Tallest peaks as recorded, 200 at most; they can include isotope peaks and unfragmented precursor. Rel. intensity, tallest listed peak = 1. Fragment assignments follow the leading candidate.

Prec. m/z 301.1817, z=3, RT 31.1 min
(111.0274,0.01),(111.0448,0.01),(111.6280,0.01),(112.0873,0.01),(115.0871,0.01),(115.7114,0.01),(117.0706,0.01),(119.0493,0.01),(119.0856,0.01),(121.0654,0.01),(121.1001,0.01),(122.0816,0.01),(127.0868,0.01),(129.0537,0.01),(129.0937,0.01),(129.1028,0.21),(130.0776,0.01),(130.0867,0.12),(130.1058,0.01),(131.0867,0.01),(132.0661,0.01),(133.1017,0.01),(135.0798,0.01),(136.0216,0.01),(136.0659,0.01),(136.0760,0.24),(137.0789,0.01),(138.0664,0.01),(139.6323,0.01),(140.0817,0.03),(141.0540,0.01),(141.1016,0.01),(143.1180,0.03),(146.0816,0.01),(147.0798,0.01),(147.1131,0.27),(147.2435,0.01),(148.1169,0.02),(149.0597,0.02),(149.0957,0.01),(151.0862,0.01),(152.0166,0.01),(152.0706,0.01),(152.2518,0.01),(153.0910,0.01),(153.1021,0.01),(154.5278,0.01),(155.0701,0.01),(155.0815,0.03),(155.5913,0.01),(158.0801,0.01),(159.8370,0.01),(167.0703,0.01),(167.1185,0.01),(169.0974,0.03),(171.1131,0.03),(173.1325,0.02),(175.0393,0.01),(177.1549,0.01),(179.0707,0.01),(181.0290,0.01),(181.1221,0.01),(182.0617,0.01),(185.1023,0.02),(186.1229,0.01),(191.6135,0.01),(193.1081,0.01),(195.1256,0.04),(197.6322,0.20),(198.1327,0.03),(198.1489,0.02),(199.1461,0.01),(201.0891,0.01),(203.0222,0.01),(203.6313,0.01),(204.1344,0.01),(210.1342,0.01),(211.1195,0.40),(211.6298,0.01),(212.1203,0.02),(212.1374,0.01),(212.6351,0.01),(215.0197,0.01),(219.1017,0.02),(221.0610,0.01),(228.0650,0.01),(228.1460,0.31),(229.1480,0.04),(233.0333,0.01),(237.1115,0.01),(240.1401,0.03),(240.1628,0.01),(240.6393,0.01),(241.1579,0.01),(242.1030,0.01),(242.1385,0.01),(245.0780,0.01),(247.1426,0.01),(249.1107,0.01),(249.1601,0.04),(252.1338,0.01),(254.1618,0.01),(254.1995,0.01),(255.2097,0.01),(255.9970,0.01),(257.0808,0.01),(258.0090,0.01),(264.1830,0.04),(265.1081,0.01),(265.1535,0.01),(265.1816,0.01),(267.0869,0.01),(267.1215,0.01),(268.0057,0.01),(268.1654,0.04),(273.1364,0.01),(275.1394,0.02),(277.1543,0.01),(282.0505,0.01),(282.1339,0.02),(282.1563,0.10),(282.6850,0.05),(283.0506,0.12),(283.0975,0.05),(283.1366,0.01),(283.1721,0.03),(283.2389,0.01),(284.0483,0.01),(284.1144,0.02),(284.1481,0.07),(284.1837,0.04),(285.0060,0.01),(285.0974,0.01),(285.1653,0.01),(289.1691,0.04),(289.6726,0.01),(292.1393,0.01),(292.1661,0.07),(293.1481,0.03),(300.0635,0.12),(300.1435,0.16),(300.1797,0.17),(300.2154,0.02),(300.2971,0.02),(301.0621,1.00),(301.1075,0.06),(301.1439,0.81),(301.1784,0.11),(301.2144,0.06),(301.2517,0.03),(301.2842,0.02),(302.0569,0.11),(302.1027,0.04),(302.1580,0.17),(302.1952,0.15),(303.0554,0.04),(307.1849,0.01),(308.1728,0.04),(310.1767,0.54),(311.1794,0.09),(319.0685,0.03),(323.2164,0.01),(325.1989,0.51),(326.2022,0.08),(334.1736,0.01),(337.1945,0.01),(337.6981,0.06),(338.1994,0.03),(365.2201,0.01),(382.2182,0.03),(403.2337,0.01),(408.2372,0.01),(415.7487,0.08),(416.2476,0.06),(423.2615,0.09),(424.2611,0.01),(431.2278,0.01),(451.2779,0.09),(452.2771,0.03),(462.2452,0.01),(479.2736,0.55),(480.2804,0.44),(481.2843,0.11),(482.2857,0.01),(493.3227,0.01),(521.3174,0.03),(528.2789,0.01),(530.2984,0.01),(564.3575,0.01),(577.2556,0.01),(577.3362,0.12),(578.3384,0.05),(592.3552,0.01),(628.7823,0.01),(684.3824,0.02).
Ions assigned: y1 at 147.1131, y2 at 310.1767, y2²⁺ at 155.5913, y3 at 423.2615, y3²⁺ at 212.1374, y5 at 577.3362, y5²⁺ at 289.1691, y6²⁺ at 337.6981, y7²⁺ at 415.7487, b2 at 228.1460, b3 at 325.1989, b4²⁺ at 211.6298, b5 at 479.2736, b5²⁺ at 240.1401, b6 at 592.3552, y1-H2O at 129.1028, y1-NH3 at 130.0867, y2-H2O at 292.1661, y2-NH3 at 293.1481, y2-NH3²⁺ at 147.0798, b2-H2O at 210.1342, b2-NH3 at 211.1195, b3-H2O at 307.1849, b3-NH3 at 308.1728, b5-NH3 at 462.2452, a5 at 451.2779, precursor³⁺ at 301.1784, int. PG-CO at 127.0868, int. GI-CO at 143.1180, int. PG at 155.0815, int. GI at 171.1131, int. IY-CO at 249.1601, int. PPG at 252.1338, int. RP at 254.1618, int. PGI at 268.1654, int. IY at 277.1543, int. PPGI at 365.2201, int. RPPG at 408.2372, int. PGIY at 431.2278, int. PPGIY at 528.2789, R-NH3 immonium at 112.0873, Y immonium at 136.0760, y1-H2O 13C at 130.1058, Y immonium 13C at 137.0789, y1 13C at 148.1169, b2-NH3 13C at 212.1203, b2 13C at 229.1480, b5²⁺ 13C at 240.6393, y5²⁺ 13C at 289.6726, y2 13C at 311.1794, b3 13C at 326.2022, y6²⁺ 13C at 338.1994, y7²⁺ 13C at 416.2476, y3 13C at 424.2611, a5 13C at 452.2771, y5 13C at 578.3384
ID: ARPPGIYK
Chance of being right: 0.99
Calculated mass: 900.5181 Da
Precursor error: +5.7 ppm
Backbone bonds with an ion: 7 of 7
Protein match: mRNA-capping enzyme (RNGTT, O60942)
Location: 159-166
Residues whose order the peaks leave open: none

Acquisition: The material is from Homo sapiens. Acquired with HCD fragmentation.